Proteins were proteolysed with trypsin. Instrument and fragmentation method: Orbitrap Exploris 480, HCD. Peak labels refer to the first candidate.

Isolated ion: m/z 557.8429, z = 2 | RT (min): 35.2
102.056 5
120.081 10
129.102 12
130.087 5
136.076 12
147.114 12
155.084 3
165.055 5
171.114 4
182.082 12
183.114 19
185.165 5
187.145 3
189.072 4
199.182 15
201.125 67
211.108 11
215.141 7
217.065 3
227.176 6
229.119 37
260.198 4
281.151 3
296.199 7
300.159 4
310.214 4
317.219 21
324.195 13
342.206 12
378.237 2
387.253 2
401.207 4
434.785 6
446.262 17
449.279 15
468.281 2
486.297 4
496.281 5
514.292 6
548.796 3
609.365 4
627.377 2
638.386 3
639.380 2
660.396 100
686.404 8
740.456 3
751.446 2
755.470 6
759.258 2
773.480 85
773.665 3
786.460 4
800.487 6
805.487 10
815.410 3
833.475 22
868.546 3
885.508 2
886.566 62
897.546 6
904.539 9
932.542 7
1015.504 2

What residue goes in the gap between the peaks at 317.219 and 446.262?
The match is glutamate (E): gap 129.043, residue mass 129.043.

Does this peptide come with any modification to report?
No, none.

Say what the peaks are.
ion	m/z
y1	147.114
y2	260.198
y3	317.219
y4	446.262
y6	660.396
y7	773.480
y8	886.566
b2	229.119
b3	342.206
y1-H2O	129.102
y1-NH3	130.087
y7-H2O	755.470
y7-H2O²⁺	378.237
y8-H2O²⁺	434.785
b2-H2O	211.108
b3-H2O	324.195
a1	102.056
a2	201.125
internal GL	171.114
internal LT-CO	187.145
internal IL-CO	199.182
internal LT	215.141
internal IL	227.176
internal LEG	300.159
internal TLEG	401.207

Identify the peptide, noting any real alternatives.
EVILTLEGLK [99%]

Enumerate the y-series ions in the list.
y1, y2, y3, y4, y6, y7 and y8.